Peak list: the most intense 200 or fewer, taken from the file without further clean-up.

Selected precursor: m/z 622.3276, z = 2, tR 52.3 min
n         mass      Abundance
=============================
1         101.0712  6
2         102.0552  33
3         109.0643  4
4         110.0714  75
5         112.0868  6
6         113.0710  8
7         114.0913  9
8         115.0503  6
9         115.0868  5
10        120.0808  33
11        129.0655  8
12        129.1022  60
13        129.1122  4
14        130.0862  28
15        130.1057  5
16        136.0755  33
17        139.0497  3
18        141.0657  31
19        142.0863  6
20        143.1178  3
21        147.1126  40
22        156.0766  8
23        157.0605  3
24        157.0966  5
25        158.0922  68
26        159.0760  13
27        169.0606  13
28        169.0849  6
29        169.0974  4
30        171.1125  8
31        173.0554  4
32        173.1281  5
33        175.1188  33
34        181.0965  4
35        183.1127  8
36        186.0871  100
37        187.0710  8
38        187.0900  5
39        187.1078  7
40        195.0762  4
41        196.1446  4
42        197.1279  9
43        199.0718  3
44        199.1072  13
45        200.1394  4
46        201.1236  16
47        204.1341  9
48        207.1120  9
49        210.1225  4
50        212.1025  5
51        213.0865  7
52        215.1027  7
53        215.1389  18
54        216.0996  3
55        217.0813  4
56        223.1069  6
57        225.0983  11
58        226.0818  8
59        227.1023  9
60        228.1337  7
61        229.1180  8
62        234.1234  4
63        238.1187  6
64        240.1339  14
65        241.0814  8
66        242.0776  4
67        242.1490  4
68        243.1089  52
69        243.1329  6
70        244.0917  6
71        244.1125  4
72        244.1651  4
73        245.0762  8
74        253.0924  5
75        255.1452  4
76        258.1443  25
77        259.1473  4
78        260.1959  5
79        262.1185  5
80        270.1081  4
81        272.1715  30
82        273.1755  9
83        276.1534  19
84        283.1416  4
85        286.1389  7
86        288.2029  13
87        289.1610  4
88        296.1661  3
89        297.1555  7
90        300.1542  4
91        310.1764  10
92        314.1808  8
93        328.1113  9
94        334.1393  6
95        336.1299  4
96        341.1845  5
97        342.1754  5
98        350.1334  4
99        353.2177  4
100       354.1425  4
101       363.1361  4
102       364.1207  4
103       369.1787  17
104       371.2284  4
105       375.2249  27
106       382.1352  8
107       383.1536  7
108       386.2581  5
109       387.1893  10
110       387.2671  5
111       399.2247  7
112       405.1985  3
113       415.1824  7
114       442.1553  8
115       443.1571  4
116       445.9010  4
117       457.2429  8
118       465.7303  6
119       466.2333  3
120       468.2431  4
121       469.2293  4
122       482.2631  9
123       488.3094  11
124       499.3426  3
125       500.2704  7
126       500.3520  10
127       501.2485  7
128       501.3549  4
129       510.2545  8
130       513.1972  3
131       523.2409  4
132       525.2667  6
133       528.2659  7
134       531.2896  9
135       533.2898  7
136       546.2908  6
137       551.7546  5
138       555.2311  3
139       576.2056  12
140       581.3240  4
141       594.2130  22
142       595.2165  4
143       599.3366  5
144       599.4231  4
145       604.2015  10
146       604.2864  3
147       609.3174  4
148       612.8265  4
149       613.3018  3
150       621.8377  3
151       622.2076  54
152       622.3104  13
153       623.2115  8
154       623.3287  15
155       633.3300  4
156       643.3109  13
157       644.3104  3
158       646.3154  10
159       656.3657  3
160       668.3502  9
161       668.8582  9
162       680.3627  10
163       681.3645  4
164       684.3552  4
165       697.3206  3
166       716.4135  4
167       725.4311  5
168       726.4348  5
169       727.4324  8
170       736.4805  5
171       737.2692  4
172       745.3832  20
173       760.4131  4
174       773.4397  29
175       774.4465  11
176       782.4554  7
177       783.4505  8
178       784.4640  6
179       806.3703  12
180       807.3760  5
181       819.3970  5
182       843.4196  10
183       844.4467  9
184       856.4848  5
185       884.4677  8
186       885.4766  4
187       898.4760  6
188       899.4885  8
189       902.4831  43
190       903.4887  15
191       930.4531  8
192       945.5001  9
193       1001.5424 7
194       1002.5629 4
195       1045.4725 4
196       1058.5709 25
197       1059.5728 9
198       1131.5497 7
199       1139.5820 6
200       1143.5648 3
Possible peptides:
* NAGVEGS(fo)LIVEK (prob. 85%)
PTMs: formylation on S7
Bonds covered: 9 of 11
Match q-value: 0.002
Source protein: 60 kDa heat shock protein, mitochondrial (HSPD1, P10809)
Position in protein: 482-493
Species: Homo sapiens
Observed mass: 1242.641 Da
Residues the ladder does not order: N1-A2, S7-L8
Interpreted peaks: E immonium at 102.0552; y1-H2O at 129.1022; y1-NH3 at 130.0862; y1-H2O isotope at 130.1057; y1 at 147.1126; a2 at 158.0922; b2-NH3 at 169.0606; b2 at 186.0871; b2 isotope at 187.0900; b3-H2O at 225.0983; b3-NH3 at 226.0818; int AGV at 228.1337; b3 at 243.1089; b3 isotope at 244.1125; y2-H2O at 258.1443; y2-H2O isotope at 259.1473; y2 at 276.1534; int GVE at 286.1389; a4 at 314.1808; b4 at 342.1754; y3 at 375.2249; int GS(fo)LI at 399.2247; int EGS(fo)L at 415.1824; y4 at 488.3094; y6 at 716.4135; y7 at 773.4397; y7 isotope at 774.4465; y8-H2O at 884.4677; y8-H2O isotope at 885.4766; y8 at 902.4831; y8 isotope at 903.4887; y9 at 1001.5424; y10 at 1058.5709; y10 isotope at 1059.5728

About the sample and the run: This sample is of Homo sapiens origin. Recorded for this sample: strain: VCaP; material: prostate cancer cell line. Proteins were proteolysed with trypsin. Run on Q Exactive Plus, fragmented with HCD.